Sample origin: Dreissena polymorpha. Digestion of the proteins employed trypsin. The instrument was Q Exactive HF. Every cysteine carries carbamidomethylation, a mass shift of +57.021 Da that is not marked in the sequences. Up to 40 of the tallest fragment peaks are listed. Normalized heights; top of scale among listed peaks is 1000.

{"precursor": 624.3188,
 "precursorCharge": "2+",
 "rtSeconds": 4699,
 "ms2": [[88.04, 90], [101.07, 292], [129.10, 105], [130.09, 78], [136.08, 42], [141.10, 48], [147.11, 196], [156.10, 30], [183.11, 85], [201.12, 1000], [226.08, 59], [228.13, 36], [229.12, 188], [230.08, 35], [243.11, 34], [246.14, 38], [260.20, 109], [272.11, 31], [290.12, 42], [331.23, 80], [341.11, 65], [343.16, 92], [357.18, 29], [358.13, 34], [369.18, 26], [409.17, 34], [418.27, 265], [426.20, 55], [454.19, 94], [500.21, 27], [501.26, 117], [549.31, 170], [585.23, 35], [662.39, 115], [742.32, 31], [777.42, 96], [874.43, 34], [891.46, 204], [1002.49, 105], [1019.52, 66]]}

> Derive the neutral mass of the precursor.
1246.623 Da, which is the difference m/z − 1.00728 multiplied by 2.

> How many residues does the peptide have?
Peptide length = 11 residues.

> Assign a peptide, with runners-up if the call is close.
DLQNDLMSALK
Confidence in the match: confident, 99%

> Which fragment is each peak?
{"a1": 88.04, "imm Q": 101.07, "y1-H2O": 129.10, "y1-NH3": 130.09, "y1": 147.11, "a2": 201.12, "b2": 229.12, "internal ND": 230.08, "internal QN": 243.11, "y2": 260.20, "internal MSA-H2O": 272.11, "internal MSA": 290.12, "y3": 331.23, "internal NDL": 343.16, "b3": 357.18, "internal QND": 358.13, "y4": 418.27, "b4-NH3": 454.19, "y9-H2O++": 501.26, "y5": 549.31, "y6": 662.39, "y7": 777.42, "y8-NH3": 874.43, "y8": 891.46, "y9-NH3": 1002.49, "y9": 1019.52}